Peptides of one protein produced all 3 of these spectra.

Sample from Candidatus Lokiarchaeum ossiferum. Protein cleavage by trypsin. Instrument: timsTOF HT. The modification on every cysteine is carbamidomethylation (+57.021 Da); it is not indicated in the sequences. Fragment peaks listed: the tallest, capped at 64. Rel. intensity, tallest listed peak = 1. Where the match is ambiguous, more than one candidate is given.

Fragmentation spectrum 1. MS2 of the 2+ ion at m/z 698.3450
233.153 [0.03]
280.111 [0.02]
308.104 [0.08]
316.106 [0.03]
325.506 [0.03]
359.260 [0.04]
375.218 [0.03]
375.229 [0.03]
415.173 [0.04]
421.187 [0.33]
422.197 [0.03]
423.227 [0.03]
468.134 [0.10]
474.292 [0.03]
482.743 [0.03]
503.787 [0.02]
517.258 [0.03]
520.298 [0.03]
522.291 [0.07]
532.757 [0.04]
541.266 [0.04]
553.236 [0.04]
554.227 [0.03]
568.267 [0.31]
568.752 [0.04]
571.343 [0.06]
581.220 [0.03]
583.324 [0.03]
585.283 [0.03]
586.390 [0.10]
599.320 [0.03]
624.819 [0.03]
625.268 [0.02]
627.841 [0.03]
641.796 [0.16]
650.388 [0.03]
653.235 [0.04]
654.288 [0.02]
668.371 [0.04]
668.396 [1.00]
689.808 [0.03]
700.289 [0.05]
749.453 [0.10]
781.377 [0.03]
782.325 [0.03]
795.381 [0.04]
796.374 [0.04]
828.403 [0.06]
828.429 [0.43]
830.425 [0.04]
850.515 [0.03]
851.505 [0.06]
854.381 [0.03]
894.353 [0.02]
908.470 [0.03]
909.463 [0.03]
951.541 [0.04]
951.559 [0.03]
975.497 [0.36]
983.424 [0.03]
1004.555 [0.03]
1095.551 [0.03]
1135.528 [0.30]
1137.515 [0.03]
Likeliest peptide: LFCFCPPDLVK (prob. 0.99)
Explained peaks: {"359.260": "y3", "474.292": "y4", "571.343": "y5", "668.396": "y6", "828.429": "y7", "975.497": "y8", "1135.528": "y9", "641.796": "y10++", "421.187": "b3", "568.267": "b4", "650.388": "y6-H2O", "280.111": "int FC-CO", "308.104": "int FC", "468.134": "int CFC", "522.291": "int PPDLV"}

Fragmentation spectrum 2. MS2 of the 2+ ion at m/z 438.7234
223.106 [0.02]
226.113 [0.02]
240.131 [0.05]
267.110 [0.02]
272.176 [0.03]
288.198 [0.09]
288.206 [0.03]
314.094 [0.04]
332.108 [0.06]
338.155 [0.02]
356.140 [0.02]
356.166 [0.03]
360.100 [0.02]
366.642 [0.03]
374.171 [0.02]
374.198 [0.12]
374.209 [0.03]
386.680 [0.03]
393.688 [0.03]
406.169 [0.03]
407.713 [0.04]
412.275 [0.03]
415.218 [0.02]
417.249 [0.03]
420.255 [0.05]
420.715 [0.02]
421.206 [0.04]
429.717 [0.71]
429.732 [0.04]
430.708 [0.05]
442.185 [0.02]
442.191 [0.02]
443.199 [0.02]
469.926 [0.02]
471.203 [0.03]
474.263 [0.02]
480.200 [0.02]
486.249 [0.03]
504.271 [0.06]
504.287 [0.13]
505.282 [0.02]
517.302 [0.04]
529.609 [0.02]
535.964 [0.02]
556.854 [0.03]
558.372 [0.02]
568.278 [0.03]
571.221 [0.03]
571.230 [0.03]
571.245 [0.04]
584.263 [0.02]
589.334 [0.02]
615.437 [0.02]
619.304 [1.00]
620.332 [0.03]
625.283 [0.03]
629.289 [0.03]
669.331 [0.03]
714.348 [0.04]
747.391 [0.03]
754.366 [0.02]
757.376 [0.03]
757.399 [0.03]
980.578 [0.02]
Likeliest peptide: EKDSEIR (prob. 0.98)
Explained peaks: {"288.206": "y2", "417.249": "y3", "504.271": "y4", "619.304": "y5", "747.391": "y6", "374.209": "y6++", "240.131": "b2-H2O", "356.140": "b3-NH3", "442.191": "b4-H2O", "571.230": "b5-H2O", "429.717": "precursor-H2O++", "332.108": "int DSE"}

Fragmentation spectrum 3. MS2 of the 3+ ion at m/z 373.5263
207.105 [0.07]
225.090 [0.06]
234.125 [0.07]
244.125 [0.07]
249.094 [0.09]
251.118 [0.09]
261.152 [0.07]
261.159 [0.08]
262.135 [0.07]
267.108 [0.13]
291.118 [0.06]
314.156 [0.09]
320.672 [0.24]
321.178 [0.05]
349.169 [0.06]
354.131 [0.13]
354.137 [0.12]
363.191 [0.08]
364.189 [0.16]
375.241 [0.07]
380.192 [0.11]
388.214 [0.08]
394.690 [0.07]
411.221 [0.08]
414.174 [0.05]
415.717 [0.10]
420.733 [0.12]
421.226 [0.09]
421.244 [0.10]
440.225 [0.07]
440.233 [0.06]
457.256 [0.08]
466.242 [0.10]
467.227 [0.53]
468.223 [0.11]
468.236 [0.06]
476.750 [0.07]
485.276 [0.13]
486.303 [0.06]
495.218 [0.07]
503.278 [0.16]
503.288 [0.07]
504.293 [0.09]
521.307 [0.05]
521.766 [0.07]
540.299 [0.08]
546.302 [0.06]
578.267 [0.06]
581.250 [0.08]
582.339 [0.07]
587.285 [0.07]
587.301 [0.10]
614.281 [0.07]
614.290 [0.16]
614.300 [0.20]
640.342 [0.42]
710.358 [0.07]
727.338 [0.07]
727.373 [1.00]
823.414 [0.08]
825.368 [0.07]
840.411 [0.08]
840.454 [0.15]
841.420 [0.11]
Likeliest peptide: MFLSHEINK (prob. 0.99)
Explained peaks: {"261.159": "y2", "503.278": "y4", "640.342": "y5", "320.672": "y5++", "727.373": "y6", "364.189": "y6++", "840.454": "y7", "420.733": "y7++", "244.125": "y2-NH3", "485.276": "y4-H2O", "710.358": "y6-NH3", "840.411": "b7-H2O", "251.118": "a2", "354.137": "int SHE", "380.192": "int HEI", "467.227": "int LSHE"}

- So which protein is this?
  Glutamyl-tRNA(Gln) amidotransferase subunit E (gatE, A0ABY6HRA0).

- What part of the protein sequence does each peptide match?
  LFCFCPPDLVK (32-42), MFLSHEINK (352-360), EKDSEIR (382-388).

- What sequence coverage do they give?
  The peptides cover 27 of the 664 residues, i.e. 4%.